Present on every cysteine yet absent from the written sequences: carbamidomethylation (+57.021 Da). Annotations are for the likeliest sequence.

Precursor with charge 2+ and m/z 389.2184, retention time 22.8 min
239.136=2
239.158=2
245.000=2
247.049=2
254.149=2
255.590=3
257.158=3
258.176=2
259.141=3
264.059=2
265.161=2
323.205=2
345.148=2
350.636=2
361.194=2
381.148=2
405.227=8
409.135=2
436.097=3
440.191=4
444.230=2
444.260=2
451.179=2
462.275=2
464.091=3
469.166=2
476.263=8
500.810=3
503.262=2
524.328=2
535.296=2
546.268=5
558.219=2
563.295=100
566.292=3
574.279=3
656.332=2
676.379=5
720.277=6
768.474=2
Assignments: 405.227: y_3 +MVR, 476.263: y_4 +A, 563.295: y_5 +S, 676.379: y_6 +I, 257.158: y_2-NH3, 546.268: y_5-NH3
Top candidate: TISAMVR (confidence 95%)
Elemental formula: C32H60N10O10S
Theoretical neutral mass: 776.4215 Da
Error: +1.0 ppm
Matched intensity: 63%
Cleavages seen: 4 of 6
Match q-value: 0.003
Protein match: Cobaltochelatase subunit CobS (CCNA_03115, A0A0H3CCB1)
Location: 251-257
Species: Caulobacter vibrioides

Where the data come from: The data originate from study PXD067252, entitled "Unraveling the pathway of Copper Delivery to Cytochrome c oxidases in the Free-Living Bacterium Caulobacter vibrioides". Species: Caulobacter vibrioides NA1000. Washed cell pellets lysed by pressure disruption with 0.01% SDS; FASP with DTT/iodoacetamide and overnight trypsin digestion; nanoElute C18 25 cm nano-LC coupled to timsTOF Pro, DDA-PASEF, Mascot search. Recorded for this sample: strain: NA1000; material: whole cells. The peptides come from proteins digested with trypsin. For these measurements the instrument was timsTOF Pro.